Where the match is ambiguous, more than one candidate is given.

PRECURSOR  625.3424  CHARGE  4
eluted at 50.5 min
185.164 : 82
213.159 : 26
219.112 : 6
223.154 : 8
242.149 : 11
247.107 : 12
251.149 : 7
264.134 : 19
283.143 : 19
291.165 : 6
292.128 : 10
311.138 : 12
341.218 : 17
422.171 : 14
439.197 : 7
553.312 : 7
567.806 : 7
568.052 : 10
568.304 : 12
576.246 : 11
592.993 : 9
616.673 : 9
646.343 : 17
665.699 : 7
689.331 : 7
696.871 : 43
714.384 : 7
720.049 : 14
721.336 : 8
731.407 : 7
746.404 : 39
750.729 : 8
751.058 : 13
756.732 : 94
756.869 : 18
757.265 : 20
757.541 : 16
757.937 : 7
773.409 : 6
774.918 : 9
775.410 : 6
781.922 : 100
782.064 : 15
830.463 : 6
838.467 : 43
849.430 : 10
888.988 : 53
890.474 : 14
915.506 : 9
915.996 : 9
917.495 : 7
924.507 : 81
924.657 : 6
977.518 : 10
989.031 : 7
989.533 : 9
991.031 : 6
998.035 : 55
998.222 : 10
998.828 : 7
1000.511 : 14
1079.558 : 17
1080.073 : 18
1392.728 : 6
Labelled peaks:
* 185.164 = a2
* 213.159 = b2
* 219.112 = FA internal
* 242.149 = IQ internal
* 264.134 = QY-CO internal
* 283.143 = YF-CO internal
* 291.165 = y3
* 292.128 = QY internal
* 311.138 = YF internal
* 341.218 = b3
* 439.197 = QYF internal
* 553.312 = y10(2+)
* 592.993 = y17(3+)
* 616.673 = y18(3+)
* 646.343 = y12(2+)
* 665.699 = y19(3+)
* 696.871 = y13(2+)
* 720.049 = y20(3+)
* 721.336 = y7
* 746.404 = y14(2+)
* 773.409 = y15-NH3(2+)
* 781.922 = y15(2+)
* 838.467 = y16(2+)
* 849.430 = y8
* 888.988 = y17(2+)
* 915.506 = y18-H2O(2+)
* 915.996 = y18-NH3(2+)
* 924.507 = y18(2+)
* 977.518 = y9
* 989.031 = y19-H2O(2+)
* 989.533 = b9-H2O
* 998.035 = y19(2+)
* 1079.558 = y20(2+)
* 1392.728 = y13
Interpretation: VIQYFATIAVTGEKKKEEATSGK (prob. 99%)
Chemical formula: C112H184N28O36
Share of listed intensity explained: 66%
Bond coverage: 15 of 22
Protein: Myosin-1 (Myh1, Q5SX40)

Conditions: The material is from Mus musculus. Tibialis anterior muscles pooled per group (3-6 mice), proteins extracted and trypsin digested, diGly (K-ε-GG) peptides enriched with the PTMScan Ubiquitin Remnant Motif kit, LC-MS/MS on Orbitrap Fusion Lumos. Experimental condition: material: tibialis anterior muscle (pooled); extract: diGly (K-ε-GG) ubiquitin remnant peptide enrichment. The digestion used trypsin. Precursors were fragmented using HCD; instrument: Orbitrap Fusion Lumos.